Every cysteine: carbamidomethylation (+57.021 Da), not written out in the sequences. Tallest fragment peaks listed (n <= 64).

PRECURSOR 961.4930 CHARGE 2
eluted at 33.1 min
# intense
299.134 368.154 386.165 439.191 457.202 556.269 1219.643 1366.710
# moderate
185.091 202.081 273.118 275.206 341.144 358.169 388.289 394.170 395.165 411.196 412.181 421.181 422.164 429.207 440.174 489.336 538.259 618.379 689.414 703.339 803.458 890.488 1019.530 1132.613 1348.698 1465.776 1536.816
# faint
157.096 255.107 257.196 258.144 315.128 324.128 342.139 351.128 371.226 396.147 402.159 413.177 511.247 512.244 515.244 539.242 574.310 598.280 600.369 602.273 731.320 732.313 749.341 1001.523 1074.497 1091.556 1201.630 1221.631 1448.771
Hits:
1) (+26)-TGNSAVFSLESNAETLKK | 0.90
Modifications: an acetaldehyde adduct on the N-terminus
Matched intensity: 86%
Backbone bonds with an ion: 15 of 17
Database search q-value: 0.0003
Species: Flavobacterium johnsoniae
Precursor neutral mass: 1920.971 Da
Residues whose order the peaks leave open: T1-G2
Peak identities: a2 157.096; b2 185.091; internal-NS 202.081; internal-NSA-H2O 255.107; y2-H2O 257.196; internal-SAV 258.144; internal-NSA 273.118; y2 275.206; b3 299.134; internal-NAE 315.128; a4 358.169; b4-H2O 368.154; b4 386.165; y3 388.289; internal-ESNA 402.159; a5 429.207; b5-H2O 439.191; b5-NH3 440.174; b5 457.202; y4 489.336; b6-H2O 538.259; b6-NH3 539.242; b6 556.269; y5-H2O 600.369; y5 618.379; y6 689.414; b7 703.339; y7 803.458; y8 890.488; y9-H2O 1001.523; y9 1019.530; y10 1132.613; y11-H2O 1201.630; y11 1219.643; y12-H2O 1348.698; y12 1366.710; y13 1465.776; y14 1536.816

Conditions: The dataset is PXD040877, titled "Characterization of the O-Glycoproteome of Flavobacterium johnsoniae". Organism(s): Flavobacterium johnsoniae UW101. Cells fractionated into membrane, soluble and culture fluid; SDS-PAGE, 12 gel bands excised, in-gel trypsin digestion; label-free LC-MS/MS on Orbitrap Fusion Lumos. Recorded for this sample: strain: UW101; material: soluble fraction; extract: SDS-PAGE gel bands, trypsin digest. Enzyme used for proteolysis: trypsin. Instrument | Orbitrap Fusion Lumos.